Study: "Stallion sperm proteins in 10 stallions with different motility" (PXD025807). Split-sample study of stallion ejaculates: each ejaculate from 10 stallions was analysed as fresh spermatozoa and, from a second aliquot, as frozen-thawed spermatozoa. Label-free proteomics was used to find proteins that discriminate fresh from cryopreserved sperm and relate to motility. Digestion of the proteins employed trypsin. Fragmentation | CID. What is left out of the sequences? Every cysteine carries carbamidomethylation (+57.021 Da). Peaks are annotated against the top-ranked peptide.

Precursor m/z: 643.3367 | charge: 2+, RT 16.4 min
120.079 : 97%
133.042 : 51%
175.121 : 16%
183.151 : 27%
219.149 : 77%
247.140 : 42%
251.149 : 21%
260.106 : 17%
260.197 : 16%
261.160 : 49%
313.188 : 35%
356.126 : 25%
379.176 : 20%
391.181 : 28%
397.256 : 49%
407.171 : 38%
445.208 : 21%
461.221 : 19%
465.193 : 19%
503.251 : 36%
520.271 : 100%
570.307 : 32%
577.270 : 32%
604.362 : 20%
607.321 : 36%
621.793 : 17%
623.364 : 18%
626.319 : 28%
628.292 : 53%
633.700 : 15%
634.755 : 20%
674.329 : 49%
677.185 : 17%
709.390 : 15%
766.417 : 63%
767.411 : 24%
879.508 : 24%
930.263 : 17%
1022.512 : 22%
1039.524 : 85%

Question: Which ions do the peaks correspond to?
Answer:
260.197  y2 +LK
397.256  y3 +H
709.390  y6 +SPQ
766.417  y7 +G
879.508  y8 +L
1039.524  y9 +C
520.271  y9^2
247.140  b2 +FV
407.171  b3 +C
577.270  b5 +LG
1022.512  y9-17
219.149  a2
379.176  a3
251.149  int HL
260.106  int VC
120.079  immonium F
133.042  immonium C(cam)

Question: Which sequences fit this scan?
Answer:
* FVCLGSPQHLK (99%)

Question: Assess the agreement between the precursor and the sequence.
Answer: We calculate m/z 643.3397, so the error is -4.7 ppm.

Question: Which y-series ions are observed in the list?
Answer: y2, y3, y6, y7, y8 and y9.

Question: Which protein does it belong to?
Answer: ATP binding cassette subfamily A member 14 (ABCA14, F6UX18), residues 1529 to 1539.